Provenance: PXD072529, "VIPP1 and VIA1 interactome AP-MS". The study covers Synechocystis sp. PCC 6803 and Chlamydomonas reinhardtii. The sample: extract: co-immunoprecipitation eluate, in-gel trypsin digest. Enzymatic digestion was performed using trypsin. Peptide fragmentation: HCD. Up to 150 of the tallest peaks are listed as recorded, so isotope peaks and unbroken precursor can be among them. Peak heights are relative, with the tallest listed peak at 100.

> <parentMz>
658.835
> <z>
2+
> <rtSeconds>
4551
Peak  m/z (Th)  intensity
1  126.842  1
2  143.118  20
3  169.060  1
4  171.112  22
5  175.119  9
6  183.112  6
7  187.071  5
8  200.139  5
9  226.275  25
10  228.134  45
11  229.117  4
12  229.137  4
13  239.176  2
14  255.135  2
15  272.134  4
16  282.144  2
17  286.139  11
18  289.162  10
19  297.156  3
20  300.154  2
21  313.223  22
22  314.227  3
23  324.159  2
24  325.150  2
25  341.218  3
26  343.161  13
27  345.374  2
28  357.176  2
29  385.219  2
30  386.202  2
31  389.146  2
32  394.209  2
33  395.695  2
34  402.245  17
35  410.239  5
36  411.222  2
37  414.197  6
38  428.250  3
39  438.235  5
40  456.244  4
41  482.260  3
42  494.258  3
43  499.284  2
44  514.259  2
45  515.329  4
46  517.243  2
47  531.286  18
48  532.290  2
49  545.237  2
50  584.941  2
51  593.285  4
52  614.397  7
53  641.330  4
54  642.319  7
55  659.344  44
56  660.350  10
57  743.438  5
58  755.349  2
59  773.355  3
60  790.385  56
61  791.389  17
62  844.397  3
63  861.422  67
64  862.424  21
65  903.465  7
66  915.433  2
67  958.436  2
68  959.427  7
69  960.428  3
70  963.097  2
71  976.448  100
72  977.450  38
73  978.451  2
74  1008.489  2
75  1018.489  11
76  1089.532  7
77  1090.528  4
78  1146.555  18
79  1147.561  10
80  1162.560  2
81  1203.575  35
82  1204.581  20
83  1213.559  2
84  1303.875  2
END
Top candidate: LGGLDAMQELNR - 99%
Elemental formula: C54H93N17O19S
Monoisotopic mass: 1315.6554 Da
Share of listed intensity explained: 79%
Backbone bonds with an ion: 10 of 11
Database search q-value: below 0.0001
Protein: Phosphoserine aminotransferase (CHLRE_07g331550v5, A8IH03)
Residues: 299-310
Measured neutral mass: 1315.655 Da
Residues the ladder does not order: M7-Q8
Fragment matches: a(2) 143.118 | b(2) 171.112 | y(1) 175.119 | internal DA 187.071 | a(3) 200.139 | b(3) 228.134 | internal LD 229.117 | b(3) isotope 229.137 | y(2)-NH3 272.134 | internal GLD 286.139 | y(2) 289.162 | internal LDA 300.154 | a(4) 313.223 | a(4) isotope 314.227 | b(4) 341.218 | internal GGLD 343.161 | internal ELN 357.176 | y(3)-NH3 385.219 | internal MQE 389.146 | y(6)++ 395.695 | y(3) 402.245 | a(5) 428.250 | b(5)-H2O 438.235 | b(5) 456.244 | y(4)-NH3 514.259 | y(4) 531.286 | y(4) isotope 532.290 | y(11)-H2O++ 593.285 | y(5)-H2O 641.330 | y(5)-NH3 642.319 | y(6)-NH3 773.355 | y(6) 790.385 | y(6) isotope 791.389 | y(7)-NH3 844.397 | y(7) 861.422 | y(7) isotope 862.424 | y(8)-H2O 958.436 | y(8)-NH3 959.427 | y(8)-NH3 isotope 960.428 | y(8) 976.448 | y(8) isotope 977.450 | y(8) 2nd isotope 978.451 | y(9) 1089.532 | y(9) isotope 1090.528 | y(10) 1146.555 | y(10) isotope 1147.561 | y(11) 1203.575 | y(11) isotope 1204.581